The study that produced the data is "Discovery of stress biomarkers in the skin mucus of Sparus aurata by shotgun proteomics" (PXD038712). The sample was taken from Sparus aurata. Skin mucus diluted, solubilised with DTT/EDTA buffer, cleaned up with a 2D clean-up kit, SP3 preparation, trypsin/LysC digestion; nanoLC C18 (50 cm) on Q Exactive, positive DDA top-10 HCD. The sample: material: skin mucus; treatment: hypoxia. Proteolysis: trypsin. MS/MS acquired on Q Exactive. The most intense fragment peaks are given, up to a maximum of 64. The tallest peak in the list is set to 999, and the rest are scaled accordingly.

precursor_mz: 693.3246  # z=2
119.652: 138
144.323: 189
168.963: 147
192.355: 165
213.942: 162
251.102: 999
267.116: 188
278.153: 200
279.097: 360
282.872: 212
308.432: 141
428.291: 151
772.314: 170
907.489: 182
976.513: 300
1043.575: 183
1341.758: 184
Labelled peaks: a2+ 251.102, y2+ 278.153, b2+ 279.097, y8+ 976.513
Hits:
  DYMDQLTQIMK: good, 90%
Molecular formula: C59H96N14O20S2
Theoretical neutral mass: 1384.6367 Da
Share of listed intensity explained: 46%
Cleavages seen: 3 of 10
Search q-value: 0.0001
Source protein: mitogen-activated protein kinase (mapk13, A0A671W2E9)
Taxon: Sparus aurata
Precursor neutral mass: 1384.635 Da
Order not shown by the fragments: D1-Y2, D4-I9, M10-K11